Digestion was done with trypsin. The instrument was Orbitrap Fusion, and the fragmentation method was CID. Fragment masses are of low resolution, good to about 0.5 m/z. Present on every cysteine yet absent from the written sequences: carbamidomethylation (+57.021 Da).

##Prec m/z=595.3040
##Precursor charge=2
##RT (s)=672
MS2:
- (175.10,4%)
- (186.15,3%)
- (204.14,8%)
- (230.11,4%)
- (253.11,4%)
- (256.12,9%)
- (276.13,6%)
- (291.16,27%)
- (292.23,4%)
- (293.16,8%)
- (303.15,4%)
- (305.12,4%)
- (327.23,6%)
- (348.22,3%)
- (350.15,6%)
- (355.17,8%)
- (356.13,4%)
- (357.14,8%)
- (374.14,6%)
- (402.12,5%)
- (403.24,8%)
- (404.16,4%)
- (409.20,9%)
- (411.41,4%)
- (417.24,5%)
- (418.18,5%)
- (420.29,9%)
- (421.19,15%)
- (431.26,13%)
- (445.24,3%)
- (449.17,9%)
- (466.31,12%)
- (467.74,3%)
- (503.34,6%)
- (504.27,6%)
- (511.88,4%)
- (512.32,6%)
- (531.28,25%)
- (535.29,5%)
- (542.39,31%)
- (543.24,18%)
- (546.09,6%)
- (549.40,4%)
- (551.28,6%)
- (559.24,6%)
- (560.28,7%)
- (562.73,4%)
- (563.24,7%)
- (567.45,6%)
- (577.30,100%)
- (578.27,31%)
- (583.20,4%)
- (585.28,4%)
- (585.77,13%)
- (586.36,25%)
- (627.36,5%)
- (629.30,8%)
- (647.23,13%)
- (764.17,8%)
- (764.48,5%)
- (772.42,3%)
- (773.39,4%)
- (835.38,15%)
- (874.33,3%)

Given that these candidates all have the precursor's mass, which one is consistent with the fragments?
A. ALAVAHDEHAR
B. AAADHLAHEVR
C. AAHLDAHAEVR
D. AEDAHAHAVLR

A - ALAVAHDEHAR.

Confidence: 99%
Matched peaks: y1 (175.10), y4 (512.32), y5 (627.36), y6 (764.17), y7 (835.38), b3 (256.12), b4 (355.17), b6 (563.24), a4 (327.23), y7-18^2 or b5-17 (409.20), p-18^2 (586.36)